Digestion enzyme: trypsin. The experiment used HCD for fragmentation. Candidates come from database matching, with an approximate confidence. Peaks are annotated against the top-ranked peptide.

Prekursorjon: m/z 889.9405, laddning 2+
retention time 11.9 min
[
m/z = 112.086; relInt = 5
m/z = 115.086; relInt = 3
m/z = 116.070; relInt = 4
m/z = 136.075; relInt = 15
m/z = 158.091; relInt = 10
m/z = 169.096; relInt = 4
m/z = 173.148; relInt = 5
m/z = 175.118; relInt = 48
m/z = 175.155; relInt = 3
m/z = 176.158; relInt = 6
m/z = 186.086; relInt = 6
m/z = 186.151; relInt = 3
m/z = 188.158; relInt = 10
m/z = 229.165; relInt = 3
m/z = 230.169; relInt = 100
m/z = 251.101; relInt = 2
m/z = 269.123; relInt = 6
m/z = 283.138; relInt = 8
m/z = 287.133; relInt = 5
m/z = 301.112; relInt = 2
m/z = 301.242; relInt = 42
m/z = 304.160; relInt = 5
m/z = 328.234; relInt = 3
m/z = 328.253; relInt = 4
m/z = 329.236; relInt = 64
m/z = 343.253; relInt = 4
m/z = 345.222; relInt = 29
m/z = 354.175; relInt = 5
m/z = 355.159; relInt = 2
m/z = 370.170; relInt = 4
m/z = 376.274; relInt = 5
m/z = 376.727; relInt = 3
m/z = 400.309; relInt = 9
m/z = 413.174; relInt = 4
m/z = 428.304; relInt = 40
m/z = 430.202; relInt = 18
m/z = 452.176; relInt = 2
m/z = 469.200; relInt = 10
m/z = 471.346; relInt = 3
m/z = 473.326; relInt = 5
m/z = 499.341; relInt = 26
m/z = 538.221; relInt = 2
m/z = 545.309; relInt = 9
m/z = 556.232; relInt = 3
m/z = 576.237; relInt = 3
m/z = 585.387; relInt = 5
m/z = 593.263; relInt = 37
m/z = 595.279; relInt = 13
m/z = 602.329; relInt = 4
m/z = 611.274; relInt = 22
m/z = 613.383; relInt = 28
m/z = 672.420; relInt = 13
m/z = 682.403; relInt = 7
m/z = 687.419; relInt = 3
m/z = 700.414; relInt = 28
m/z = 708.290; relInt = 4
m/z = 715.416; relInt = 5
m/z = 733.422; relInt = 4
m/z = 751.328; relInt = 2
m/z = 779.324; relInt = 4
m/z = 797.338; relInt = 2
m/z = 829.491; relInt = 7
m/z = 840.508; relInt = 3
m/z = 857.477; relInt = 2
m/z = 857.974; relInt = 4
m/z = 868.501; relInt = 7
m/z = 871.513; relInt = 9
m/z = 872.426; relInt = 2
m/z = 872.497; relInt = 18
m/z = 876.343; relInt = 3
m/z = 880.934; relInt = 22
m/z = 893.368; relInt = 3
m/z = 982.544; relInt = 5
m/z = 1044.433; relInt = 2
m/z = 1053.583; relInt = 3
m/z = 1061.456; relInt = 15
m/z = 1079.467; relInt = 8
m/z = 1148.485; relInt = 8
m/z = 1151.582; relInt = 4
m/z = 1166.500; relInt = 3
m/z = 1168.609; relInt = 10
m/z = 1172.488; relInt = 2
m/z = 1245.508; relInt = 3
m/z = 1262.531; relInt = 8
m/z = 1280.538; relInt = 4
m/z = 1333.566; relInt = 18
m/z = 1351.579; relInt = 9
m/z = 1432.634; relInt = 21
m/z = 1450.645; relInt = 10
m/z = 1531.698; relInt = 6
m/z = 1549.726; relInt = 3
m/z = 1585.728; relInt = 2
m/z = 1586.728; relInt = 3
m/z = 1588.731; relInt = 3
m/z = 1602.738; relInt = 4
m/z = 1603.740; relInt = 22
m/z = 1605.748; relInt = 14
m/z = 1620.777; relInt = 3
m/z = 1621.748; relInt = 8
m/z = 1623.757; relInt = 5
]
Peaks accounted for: -
Candidates: unassigned
Measured neutral mass: 1777.866 Da